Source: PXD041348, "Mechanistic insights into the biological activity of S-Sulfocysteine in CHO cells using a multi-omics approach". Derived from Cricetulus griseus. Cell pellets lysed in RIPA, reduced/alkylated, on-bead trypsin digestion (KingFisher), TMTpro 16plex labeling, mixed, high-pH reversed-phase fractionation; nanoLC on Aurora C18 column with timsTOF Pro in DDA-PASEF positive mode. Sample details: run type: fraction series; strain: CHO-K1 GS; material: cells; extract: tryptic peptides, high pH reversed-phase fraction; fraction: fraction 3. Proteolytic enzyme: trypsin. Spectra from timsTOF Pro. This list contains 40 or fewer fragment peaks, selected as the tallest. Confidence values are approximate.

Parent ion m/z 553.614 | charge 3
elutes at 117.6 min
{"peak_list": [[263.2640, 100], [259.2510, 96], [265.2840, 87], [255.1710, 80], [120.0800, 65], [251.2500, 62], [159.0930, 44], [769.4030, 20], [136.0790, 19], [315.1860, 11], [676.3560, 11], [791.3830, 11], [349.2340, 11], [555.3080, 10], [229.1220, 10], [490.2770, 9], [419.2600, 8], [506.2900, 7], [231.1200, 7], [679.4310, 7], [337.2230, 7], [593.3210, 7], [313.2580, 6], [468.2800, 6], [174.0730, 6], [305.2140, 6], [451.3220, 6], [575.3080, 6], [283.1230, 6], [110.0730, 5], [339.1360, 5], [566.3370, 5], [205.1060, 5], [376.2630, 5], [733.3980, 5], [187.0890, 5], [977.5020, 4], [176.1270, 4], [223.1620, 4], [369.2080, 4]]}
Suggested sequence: (tmtpro)-NSSQFDWALMR
Probability correct: 0.99
Formula: C67[13C]7H112N18[15N]2O21S | Matched intensity: 22% | Bond coverage: 6 of 10 | Protein: Leucine-rich PPR motif-containing protein, mitochondrial (Lrpprc, G3GV47) | Location: 78-88 | Observed mass: 1657.820 Da
Ions assigned: F immonium = 120.0800, W immonium = 159.0930, y5 = 676.3560, y6 = 791.3830, y4 = 490.2770, b1 = 419.2600, b2 = 506.2900, b3 = 593.3210, cleaved tag = 305.2140, b3-H2O = 575.3080